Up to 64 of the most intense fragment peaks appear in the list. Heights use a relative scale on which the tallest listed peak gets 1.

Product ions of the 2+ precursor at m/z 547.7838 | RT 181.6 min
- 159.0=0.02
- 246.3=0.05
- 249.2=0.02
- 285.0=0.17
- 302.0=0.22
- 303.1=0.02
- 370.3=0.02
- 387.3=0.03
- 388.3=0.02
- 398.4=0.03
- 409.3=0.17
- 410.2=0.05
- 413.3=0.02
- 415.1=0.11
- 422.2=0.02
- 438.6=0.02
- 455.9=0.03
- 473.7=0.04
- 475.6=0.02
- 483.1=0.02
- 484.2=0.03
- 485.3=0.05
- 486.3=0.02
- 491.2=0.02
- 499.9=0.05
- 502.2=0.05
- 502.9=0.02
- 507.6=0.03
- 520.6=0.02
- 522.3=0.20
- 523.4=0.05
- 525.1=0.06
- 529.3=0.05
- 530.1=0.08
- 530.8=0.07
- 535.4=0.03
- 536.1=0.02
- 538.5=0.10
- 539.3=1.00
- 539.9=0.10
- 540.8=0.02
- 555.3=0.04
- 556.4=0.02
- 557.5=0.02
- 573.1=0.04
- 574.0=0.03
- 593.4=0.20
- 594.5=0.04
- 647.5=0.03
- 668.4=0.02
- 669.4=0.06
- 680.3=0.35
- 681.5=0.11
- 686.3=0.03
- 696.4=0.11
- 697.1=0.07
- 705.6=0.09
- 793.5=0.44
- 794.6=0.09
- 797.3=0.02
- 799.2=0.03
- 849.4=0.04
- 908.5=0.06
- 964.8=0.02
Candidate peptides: {"WDLSALYAR": "99%"}
Modified residues: none; Calculated monoisotopic mass: 1093.5556 Da; Mass error: -2.4 ppm; Explained intensity: 49%; Cleavages seen: 7 of 8; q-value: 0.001; Observed mass: 1093.553 Da
Matched peaks: y2 (246.3); y3 (409.3); y4 (522.3); y5 (593.4); y6 (680.3); y7 (793.5); y8 (908.5); b2 (302.0); b3 (415.1); b4 (502.2); b5 (573.1); b6 (686.3); b7 (849.4); b4-18 (484.2); b5-18 (555.3); a3 (387.3); precursor-18^2 (538.5); y3 isotope (410.2); y4 isotope (523.4); y5 isotope (594.5); y6 isotope (681.5); y7 isotope (794.6)

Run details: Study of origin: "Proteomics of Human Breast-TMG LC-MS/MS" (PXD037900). Sample conditions: organism: Homo sapiens; material: decellularized breast tissue extracellular matrix; method: nanoLC-MS/MS, LTQ-Orbitrap Elite. The peptides come from proteins digested with trypsin. The peptide ions were fragmented by CID. Fragment masses are of low resolution, good to about 0.5 m/z.